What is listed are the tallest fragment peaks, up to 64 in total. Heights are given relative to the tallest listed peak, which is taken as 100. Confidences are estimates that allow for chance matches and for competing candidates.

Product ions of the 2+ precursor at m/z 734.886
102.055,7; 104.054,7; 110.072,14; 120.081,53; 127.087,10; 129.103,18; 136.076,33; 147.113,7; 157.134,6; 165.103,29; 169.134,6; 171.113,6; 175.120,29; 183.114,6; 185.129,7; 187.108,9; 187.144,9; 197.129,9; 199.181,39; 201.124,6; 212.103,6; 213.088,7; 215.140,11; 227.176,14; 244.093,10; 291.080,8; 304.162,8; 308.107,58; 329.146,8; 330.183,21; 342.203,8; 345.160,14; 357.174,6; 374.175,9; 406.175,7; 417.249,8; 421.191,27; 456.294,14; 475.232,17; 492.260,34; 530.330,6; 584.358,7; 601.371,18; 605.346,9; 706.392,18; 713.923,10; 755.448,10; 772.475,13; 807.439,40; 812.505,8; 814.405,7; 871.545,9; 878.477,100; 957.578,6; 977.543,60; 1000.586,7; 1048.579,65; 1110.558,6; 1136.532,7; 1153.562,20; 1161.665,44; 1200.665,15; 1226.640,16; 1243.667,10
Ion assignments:
y1 +R	175.12
y4 +PGY	492.26
y5 +L	605.35
y6 +T	706.39
y7 +T	807.44
y8 +A	878.48
y9 +V	977.54
y10 +A	1048.58
y11 +L	1161.67
b2 +FC[Carbamidomethyl]	308.11
b3 +L	421.19
y4-NH3	475.23
internal LA-CO	157.13
internal AV	171.11
internal LA	185.13
internal TL-CO	187.14
internal TL-H2O	197.13
internal TL	215.14
internal C[Carbamidomethyl]LA	345.16
F immonium	120.08
Y immonium	136.08
Leading candidate: FC[Carbamidomethyl]LAVATTLPGYR
P(correct): 0.99
Alternatives: none
Explained intensity: 58% | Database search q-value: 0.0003 | Stretches of unproven order: F1-C2, P10-Y12

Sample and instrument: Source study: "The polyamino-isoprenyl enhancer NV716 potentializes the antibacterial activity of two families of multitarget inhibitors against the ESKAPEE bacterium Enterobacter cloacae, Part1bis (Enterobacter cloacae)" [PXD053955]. This sample is of Enterobacter cloacae origin. Sample conditions: strain: ATCC 23355; material: cell lysate; extract: streptavidin enrichment of click-labelled proteins. Enzyme used for proteolysis: trypsin. Measurements were performed with Q Exactive Plus as the instrument. Where isotope peaks gave a fragment's charge, it was converted to its singly charged m/z.